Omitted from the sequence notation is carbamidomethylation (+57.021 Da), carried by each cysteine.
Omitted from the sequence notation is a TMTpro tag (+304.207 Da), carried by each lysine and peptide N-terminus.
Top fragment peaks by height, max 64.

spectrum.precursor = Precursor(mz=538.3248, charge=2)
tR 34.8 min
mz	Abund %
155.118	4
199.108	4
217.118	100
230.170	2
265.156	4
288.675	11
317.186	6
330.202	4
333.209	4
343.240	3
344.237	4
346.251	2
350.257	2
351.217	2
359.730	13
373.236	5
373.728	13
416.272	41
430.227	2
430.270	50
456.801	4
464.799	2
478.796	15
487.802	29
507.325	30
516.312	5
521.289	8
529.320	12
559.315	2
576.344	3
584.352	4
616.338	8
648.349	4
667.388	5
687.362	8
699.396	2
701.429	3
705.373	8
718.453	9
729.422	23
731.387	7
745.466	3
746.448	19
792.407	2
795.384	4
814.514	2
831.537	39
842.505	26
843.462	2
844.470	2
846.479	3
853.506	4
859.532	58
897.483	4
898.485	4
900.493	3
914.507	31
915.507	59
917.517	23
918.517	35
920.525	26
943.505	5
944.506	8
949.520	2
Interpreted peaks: 217.118 y2 +PT | 330.202 y3 +I | 576.344 b2 +RD | 746.448 b4 +GI | 373.728 b4^2+ | 859.532 b5 +I | 430.270 b5^2+ | 478.796 b6^2+ +P | 199.108 y2-H2O | 559.315 b2-NH3 | 616.338 b3-NH3 | 729.422 b4-NH3 | 842.505 b5-NH3 | 718.453 a4 | 831.537 a5 | 529.320 precursor-H2O^2+
Possible peptides:
#1 RDGIIPT (65%)
#2 RDGLLPT (20%)
Mass alone cannot separate the I and L versions.

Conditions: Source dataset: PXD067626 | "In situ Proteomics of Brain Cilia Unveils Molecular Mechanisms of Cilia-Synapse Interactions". Derived from Mus musculus. The sample was digested using trypsin. Ions fragmented via HCD.